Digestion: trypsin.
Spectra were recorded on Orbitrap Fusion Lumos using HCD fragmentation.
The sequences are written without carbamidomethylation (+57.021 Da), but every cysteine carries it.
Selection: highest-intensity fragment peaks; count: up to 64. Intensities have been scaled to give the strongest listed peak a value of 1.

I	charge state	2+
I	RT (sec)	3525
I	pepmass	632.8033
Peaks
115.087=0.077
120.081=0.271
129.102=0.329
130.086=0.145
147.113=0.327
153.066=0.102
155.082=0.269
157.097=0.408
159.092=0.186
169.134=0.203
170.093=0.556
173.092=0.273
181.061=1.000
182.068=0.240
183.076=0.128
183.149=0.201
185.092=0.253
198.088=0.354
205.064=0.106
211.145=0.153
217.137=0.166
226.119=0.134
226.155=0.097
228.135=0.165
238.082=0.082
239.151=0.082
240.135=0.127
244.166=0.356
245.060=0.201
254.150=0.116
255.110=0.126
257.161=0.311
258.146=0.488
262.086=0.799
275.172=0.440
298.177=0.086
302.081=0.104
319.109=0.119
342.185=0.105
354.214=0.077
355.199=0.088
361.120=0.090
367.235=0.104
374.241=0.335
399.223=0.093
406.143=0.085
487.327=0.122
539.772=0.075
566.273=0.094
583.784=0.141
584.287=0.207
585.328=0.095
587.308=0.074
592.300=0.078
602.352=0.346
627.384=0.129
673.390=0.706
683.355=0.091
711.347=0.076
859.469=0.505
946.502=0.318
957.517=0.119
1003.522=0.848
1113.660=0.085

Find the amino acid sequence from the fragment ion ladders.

Charge 2+ and m/z 632.8033 put the neutral mass of the precursor at 1263.592 Da.

The y-ion series, read from the C-terminus, with a start of 19.018 (water plus a proton):
y1 147.113: +128.095 = K
y2 275.172: +128.059 = Q
y3 374.241: +99.069 = V
y4 487.327: +113.086 = L/I
y5 602.352: +115.025 = possibly D
y6 673.390: +71.038 = A
y7 859.469: +186.079 = W
y8 946.502: +87.033 = S
y9 1003.522: +57.020 = G
From: last y ion; to: whole peptide (MH+); difference: 261.08 = possibly C(+57.02) + T, or M(+15.99) + N

The b series is read from the N-terminus and starts from a proton (1.007):
b2 262.086: +261.079 = possibly C(+57.02) + T, or M(+15.99) + N
b3 319.109: +57.023 = G
b4 406.143: +87.034 = S

From these steps alone: <261.079>GSWA<115.025>LVQK. Leu and Ile weigh the same, so both are written L.

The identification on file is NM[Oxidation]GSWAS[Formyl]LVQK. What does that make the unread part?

261.079: NM[Oxidation], 261.078 by calculation
115.025: S[Formyl], 115.027 by calculation
Peptide mass: 1263.592 Da (calculated).

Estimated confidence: 90%
Ions assigned: 147.113 is y1 +K, 275.172 is y2 +Q, 374.241 is y3 +V, 487.327 is y4 +L, 602.352 is y5 +S[Formyl], 673.390 is y6 +A, 859.469 is y7 +W, 946.502 is y8 +S, 1003.522 is y9 +G, 262.086 is b2 +NM[Oxidation], 319.109 is b3 +G, 406.143 is b4 +S, 129.102 is y1-H2O, 130.086 is y1-NH3, 257.161 is y2-H2O, 258.146 is y2-NH3, 585.328 is y5-NH3, 198.088 is b2-CH4SO, 245.060 is b2-NH3, 255.110 is b3-CH4SO, 302.081 is b3-NH3, 205.064 is internal M[Oxidation]G, 228.135 is internal VQ, 399.223 is internal AS[Formyl]LV, 159.092 is imm W